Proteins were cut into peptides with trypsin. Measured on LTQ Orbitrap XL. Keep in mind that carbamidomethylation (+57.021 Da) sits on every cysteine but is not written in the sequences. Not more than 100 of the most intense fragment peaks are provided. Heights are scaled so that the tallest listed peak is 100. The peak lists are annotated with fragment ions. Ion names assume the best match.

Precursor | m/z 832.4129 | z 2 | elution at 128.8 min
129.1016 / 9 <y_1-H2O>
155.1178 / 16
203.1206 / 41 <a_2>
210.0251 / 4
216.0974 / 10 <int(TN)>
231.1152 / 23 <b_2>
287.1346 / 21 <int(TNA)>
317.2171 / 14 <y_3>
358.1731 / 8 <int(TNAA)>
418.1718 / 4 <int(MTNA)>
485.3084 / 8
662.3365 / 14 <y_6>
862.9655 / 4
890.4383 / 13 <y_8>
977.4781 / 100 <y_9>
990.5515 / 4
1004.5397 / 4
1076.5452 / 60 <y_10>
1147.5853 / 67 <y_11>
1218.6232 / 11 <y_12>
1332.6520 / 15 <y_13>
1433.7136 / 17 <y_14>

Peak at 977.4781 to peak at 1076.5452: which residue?
Taking the difference yields 99.0671, in agreement with valine (V), residue mass 99.0684.

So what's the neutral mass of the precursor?
1662.811 Da, where the mass equals 2 times (m/z − 1.00728).

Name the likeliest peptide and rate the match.
VMTNAAVSEVTEDGLK
Confidence: 99%
Not ruled out: none

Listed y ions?
y3, y6, y8, y9, y10, y11, y12, y13 and y14.

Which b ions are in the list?
b2.

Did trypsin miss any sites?
None.

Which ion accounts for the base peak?
What appears at m/z 977.4781 is y_9, namely the last 9 residues (SEVTEDGLK), charge 1+.